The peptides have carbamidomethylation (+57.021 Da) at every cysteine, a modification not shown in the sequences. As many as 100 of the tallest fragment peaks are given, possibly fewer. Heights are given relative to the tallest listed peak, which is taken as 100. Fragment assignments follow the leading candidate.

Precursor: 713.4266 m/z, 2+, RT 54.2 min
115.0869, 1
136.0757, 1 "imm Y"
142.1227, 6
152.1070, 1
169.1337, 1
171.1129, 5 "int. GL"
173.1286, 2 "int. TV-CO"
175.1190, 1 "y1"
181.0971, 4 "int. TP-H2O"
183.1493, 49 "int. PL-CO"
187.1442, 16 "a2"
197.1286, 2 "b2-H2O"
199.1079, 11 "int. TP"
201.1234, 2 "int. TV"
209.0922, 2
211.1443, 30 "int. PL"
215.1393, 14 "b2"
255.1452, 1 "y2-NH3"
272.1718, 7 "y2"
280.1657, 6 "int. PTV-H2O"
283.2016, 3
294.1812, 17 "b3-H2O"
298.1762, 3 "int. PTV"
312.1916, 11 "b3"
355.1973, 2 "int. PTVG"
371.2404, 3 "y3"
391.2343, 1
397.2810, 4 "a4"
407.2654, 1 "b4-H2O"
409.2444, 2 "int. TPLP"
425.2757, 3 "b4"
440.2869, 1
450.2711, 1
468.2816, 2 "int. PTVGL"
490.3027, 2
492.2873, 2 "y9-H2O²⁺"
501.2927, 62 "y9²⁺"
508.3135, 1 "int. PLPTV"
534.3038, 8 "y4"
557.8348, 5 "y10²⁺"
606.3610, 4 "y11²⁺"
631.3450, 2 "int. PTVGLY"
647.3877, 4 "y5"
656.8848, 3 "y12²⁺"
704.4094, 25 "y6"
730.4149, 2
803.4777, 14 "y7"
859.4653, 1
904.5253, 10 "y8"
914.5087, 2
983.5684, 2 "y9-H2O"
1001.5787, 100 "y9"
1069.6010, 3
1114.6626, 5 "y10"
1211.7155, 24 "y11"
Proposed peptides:
  ITPLPTVGLYVPR, almost certain, 99%
Chemical formula: C68H112N16O17
Matched intensity: 94%
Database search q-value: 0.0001
Protein: Histidinol dehydrogenase (hisD, P73058)
Residues: 121-133

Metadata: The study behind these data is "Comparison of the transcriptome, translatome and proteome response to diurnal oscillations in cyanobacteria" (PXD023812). Organism: Synechocystis sp. PCC 6803 substr. GT-I. Sample details: strain: PCC 6803 substrain GT-I; material: cells; medium: BG-11; setting: turbidostat photobioreactor, artificial day-night light regime, 7% CO2. Proteins were digested with trypsin. MS2 spectra: HCD, acquired on Q Exactive HF.